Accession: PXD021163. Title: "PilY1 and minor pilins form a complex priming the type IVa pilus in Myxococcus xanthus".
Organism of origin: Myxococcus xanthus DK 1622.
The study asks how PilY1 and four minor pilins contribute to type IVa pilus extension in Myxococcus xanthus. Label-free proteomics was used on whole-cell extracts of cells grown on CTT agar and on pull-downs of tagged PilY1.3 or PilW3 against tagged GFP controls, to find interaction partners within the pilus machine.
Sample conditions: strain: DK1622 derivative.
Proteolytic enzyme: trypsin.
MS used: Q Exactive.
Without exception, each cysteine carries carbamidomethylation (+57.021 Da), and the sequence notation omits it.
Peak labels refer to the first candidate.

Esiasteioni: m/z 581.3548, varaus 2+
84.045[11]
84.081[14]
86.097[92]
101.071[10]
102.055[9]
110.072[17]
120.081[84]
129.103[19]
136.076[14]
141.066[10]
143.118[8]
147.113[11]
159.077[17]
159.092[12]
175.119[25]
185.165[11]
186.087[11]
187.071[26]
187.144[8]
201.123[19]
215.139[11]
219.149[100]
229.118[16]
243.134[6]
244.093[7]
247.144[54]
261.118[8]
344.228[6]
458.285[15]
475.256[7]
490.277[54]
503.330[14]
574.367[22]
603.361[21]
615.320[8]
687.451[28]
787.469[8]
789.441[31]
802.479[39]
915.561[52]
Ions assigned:
ion	m/z
y1 +K	147.11
y4 +SLR	503.33
y5 +A	574.37
y6 +L	687.45
y6²⁺	344.23
y7 +D	802.48
y8 +I	915.56
y8²⁺	458.29
b2 +FV	247.14
b4 +ID	475.26
y1-H2O	129.10
a2	219.15
internal AS-H2O	141.07
internal AS	159.08
internal SL	201.12
internal ID	229.12
imm(K-NH3)	84.08
imm(L/I)	86.10
imm(F)	120.08
Candidates:
- FVIDLASLRK [very high, 99%]
Mods: none | Calculated mass: 1160.6917 Da | Precursor error: +2.8 ppm | Share of listed intensity explained: 66% | Source protein: Oxidoreductase, zinc-binding dehydrogenase family (MXAN_7323, Q1CVY7) | Protein's organism: Myxococcus xanthus | Observed mass: 1160.695 Da | Order not fixed by the main ion series: F1-V2, S7-R9